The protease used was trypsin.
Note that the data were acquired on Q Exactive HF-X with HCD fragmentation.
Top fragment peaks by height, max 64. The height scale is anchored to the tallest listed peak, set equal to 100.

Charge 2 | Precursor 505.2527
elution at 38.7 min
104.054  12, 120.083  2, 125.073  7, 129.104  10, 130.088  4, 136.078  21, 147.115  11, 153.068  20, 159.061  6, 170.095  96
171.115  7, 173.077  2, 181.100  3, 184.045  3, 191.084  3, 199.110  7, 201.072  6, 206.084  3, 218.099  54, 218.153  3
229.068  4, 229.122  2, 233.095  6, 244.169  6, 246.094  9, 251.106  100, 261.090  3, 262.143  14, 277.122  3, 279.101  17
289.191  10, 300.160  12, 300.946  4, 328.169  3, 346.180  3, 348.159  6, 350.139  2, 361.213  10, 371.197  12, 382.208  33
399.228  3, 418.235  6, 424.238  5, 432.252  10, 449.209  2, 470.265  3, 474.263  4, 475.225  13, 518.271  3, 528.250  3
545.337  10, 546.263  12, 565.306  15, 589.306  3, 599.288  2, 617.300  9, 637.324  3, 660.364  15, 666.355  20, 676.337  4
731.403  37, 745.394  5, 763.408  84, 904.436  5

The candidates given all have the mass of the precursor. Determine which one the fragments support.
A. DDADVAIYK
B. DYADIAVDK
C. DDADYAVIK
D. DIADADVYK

Result: B, DYADIAVDK. b and y ions with a match: 1 for A, 9 for B, 1 for C and 3 for D.

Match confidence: secure, 99%
Marked peaks: 129.104 is y1-H2O | 130.088 is y1-NH3 | 136.078 is imm(Y) | 147.115 is y1 | 251.106 is a2 | 261.090 is b2-H2O | 262.143 is y2 | 279.101 is b2 | 300.160 is int(ADI) | 350.139 is b3 | 361.213 is y3 | 371.197 is int(ADIA) | 399.228 is int(DIAV) | 432.252 is y4 | 545.337 is y5 | 660.364 is y6 | 731.403 is y7
Likely co-fragmented peptide: NMPTFEAAK (2+), giving 218.153 is y2 | 246.094 is b2 | 289.191 is y3 | 418.235 is y4 | 565.306 is y5 | 666.355 is y6 | 763.408 is y7